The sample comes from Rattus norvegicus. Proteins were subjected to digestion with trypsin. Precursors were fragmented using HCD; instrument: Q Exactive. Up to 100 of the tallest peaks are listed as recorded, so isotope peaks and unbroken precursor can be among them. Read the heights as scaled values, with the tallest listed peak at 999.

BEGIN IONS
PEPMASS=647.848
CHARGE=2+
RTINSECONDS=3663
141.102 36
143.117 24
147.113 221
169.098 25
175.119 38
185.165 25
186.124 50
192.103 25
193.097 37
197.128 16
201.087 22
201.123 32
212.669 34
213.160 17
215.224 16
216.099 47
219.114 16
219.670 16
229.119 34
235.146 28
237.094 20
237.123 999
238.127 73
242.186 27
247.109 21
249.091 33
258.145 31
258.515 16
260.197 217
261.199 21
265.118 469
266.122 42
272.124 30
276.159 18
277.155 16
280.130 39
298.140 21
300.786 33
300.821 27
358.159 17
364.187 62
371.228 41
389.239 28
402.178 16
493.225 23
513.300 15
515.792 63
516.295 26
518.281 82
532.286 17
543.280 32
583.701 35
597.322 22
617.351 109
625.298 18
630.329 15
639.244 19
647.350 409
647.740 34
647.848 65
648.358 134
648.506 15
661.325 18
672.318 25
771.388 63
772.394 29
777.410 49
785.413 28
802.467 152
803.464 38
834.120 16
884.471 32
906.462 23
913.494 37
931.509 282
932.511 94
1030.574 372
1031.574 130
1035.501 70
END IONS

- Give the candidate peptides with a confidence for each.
  1. TYVEK[+57.0215]VEELK [strong]

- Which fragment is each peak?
  147.113,y1
201.123,internal VE-CO
229.119,internal VE
237.123,a2
238.127,a2 isotope
242.186,y2-H2O
247.109,b2-H2O
260.197,y2
261.199,y2 isotope
265.118,b2
266.122,b2 isotope
358.159,internal VEE
364.187,b3
371.228,y3-H2O
389.239,y3
493.225,b4
513.300,internal VEK[+57.0215]V
515.792,y8²⁺
516.295,y8²⁺ isotope
518.281,y4
543.280,internal EK[+57.0215]VE
597.322,y9²⁺
617.351,y5
647.848,precursor²⁺
661.325,b5-NH3
777.410,b6
802.467,y6
803.464,y6 isotope
906.462,b7
913.494,y7-H2O
931.509,y7
932.511,y7 isotope
1030.574,y8
1031.574,y8 isotope
1035.501,b8

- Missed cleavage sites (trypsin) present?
  It has none.

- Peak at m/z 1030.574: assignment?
  Peak at m/z 1030.574, assigned y8: the last 8 residues (VEKVEELK), charge 1+.

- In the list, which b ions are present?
  b2, b3, b4, b6, b7 and b8.

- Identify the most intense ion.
  The ion observed at m/z 237.123 is a2. It represents the first 2 residues (TY), charge 1+, minus CO.